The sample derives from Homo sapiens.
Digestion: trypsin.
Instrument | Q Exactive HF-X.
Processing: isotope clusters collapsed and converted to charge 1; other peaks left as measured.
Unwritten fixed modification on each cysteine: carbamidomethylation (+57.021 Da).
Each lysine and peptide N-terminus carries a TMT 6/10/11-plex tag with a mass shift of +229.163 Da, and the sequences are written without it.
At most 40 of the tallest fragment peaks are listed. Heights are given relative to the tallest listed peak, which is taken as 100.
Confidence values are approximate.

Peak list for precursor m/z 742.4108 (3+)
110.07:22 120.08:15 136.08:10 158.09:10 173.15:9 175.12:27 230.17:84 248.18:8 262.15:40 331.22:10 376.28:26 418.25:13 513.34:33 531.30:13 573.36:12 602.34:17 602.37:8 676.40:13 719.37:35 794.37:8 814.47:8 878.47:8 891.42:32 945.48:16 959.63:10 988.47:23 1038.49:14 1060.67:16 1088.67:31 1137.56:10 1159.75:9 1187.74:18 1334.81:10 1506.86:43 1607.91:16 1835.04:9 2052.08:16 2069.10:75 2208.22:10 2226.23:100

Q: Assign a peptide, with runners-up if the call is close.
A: TSLAKEVFGDTLNESR
Estimated confidence: 0.99

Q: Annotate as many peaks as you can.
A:
175.12  y1
262.15  y2
719.37  y6
891.42  y8
1038.49  y9
1137.56  y10
331.22  b1
418.25  b2
602.37  b4
959.63  b5
1088.67  b6
1187.74  b7
1334.81  b8
1506.86  b10
1607.91  b11
1835.04  b13
158.09  y1-NH3
1060.67  a6
1159.75  a7
120.08  Imm-F
230.17  intact tag